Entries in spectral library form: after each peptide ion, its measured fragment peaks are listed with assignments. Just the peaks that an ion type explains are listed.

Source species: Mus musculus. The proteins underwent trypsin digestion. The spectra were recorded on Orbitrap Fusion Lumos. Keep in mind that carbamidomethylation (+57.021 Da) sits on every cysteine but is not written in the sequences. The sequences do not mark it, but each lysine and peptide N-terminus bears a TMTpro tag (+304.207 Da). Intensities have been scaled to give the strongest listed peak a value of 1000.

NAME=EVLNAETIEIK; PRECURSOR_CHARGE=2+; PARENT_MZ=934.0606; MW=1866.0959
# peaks
(305.214,286) cleaved tag
(406.264,151) a1
(434.259,1000) b1
(451.322,722) y1
(505.335,265) a2
(533.327,860) b2
(564.407,447) y2
(618.415,127) a3
(646.412,511) b3
(675.442,78) y3-H2O
(693.443,307) y3
(760.452,483) b4
(806.537,76) y4
(831.496,297) b5
(907.587,176) y5
(960.530,378) b6
(1043.583,162) b7-H2O
(1061.587,330) b7
(1107.665,83) y7
(1156.659,115) b8-H2O
(1174.684,129) b8
(1221.718,103) y8
(1303.716,257) b9
(1416.812,114) b10
Confidence: almost certain, 99%

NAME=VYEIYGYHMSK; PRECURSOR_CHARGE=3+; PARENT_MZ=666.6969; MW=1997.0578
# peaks
(110.072,1000) immonium H
(136.076,668) immonium Y
(241.113,31) internal-HM-CO
(269.108,75) internal-HM
(293.113,64) internal-YE
(301.132,65) internal-YH
(305.215,123) cleaved tag
(358.152,49) internal-GYH
(376.291,69) a1
(403.731,66) y4++
(404.285,248) b1
(451.322,160) y1
(521.219,27) internal-YGYH
(538.354,466) y2
(567.350,140) b2
(668.394,93) a3
(669.396,407) y3
(696.392,681) b3
(781.482,64) a4
(806.458,112) y4
(809.477,440) b4
(969.523,27) y5
(972.543,88) b5
(1026.544,51) y6
(1029.560,305) b6
(1164.632,82) a7
(1189.612,45) y7
(1192.632,101) b7
Confidence: almost certain, 99%

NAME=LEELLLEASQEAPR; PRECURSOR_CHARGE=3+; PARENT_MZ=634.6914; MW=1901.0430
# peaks
(101.072,43) immonium Q
(102.055,100) immonium E
(175.119,100) y1
(215.140,74) internal-EL-CO
(216.099,49) internal-SQ
(243.135,88) internal-EL
(255.146,177) y2-NH3
(272.173,184) y2
(305.216,65) cleaved tag
(326.184,53) y3-NH3
(343.211,160) y3
(418.300,146) b1
(472.252,110) y4
(547.343,222) b2
(600.315,84) y5
(648.391,85) a3
(676.386,1000) b3
(687.344,282) y6
(758.382,394) y7
(761.477,119) a4
(789.471,880) b4
(887.426,385) y8
(902.556,404) b5
(1000.512,240) y9
(1113.596,46) y10
Confidence: almost certain, 99%

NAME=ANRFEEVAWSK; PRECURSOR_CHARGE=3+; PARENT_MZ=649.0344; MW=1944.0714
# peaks
(102.056,398) immonium E
(120.081,747) immonium F
(159.092,946) immonium W
(305.216,686) cleaved tag
(451.323,978) y1
(526.282,812) b6++
(538.355,1000) y2
(575.820,477) b7++
(611.334,727) b8++
(629.371,402) b3-NH3
(724.424,623) y3
(905.494,368) b5-NH3
(1023.565,346) a6
(1051.551,741) b6
(1150.623,441) b7
(1221.654,511) b8
Confidence: almost certain, 99%